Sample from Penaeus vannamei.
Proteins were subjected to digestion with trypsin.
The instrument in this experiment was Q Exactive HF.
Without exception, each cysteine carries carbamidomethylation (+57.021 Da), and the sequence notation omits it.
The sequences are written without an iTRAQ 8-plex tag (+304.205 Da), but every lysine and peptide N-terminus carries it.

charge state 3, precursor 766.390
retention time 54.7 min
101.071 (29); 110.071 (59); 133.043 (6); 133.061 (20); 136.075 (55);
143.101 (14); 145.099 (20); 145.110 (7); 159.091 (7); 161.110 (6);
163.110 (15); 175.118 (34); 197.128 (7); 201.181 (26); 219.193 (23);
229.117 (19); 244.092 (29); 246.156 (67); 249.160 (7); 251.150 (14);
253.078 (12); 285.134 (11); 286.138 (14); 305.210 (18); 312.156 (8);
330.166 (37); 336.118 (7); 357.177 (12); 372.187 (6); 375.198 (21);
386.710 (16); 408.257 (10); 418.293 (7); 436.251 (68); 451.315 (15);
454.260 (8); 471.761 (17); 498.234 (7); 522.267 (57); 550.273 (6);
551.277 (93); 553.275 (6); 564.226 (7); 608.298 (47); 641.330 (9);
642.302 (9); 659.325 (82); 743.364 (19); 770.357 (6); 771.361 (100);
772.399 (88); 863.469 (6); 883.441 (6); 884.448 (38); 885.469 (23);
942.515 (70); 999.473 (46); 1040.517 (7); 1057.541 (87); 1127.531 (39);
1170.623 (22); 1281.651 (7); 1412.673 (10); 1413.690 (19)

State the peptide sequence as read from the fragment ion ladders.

The precursor's neutral mass is 2296.148 Da, given m/z 766.390 and charge 3+.

We read the y series from the C-terminus, starting from water plus a proton (19.018):
y1 175.118: +156.100 = R
y2 246.156: +71.038 = A
y3 375.198: +129.042 = E
y4 522.267: +147.069 = F
y5 659.325: +137.058 = H
y? 942.515: +283.190 = a gap, left open
y? 1057.541: +115.026 = D
y? 1170.623: +113.082 = L/I
Difference between MH+ and the last y ion: 1126.53 = a gap, left open

In the b series, reading runs from the N-terminus and begins at a proton (1.007):
b1 436.251: +435.244 = M with the terminal +304.21
b2 551.277: +115.026 = a mass that would fit D
b3 608.298: +57.021 = G
b4 771.361: +163.063 = Y
b5 884.448: +113.087 = L/I
b6 999.473: +115.025 = D
b7 1127.531: +128.058 = Q
b? 1412.673: +285.142 = perhaps E + R, or V + W (order unknown)

Between the cleavages of b 1412.673 and y 942.515, by the precursor mass: 57.03 = G
Between the cleavages of b 1412.673 and y 659.325, by the precursor mass: 226.16 = a mass that would fit L/I + L/I

So far the sequence reads M[115.026]GYLDQLDG[226.16]HFEAR, with masses in place of the unread parts. Mass does not tell L from I, so L stands for either.

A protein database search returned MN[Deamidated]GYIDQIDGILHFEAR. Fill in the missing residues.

N[Deamidated] weighs 115.027, for the gap of 115.026.
IL weighs 226.168, for the gap of 226.16.
Peptide mass: 2296.146 Da (calculated).

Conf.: 0.99
Peak labels: immonium Q 101.071, immonium H 110.071, immonium Y 136.075, y1 175.118, ID internal 229.117, DQ internal 244.092, y2 246.156, LH internal 251.150, HF internal 285.134, IDG internal 286.138, intact tag 305.210, y5²⁺ 330.166, N[Deamidated]GY internal 336.118, IDQ internal 357.177, y3 375.198, y6²⁺ 386.710, a1 408.257, b1 436.251, y8²⁺ 471.761, y4 522.267, b2 551.277, b3 608.298, y11-NH3²⁺ 641.330, y5-NH3 642.302, y5 659.325, a4 743.364, b4 771.361, b5 884.448, y8 942.515, b6 999.473, y9-NH3 1040.517, y9 1057.541, b7 1127.531, y10 1170.623, y11-NH3 1281.651, b10 1412.673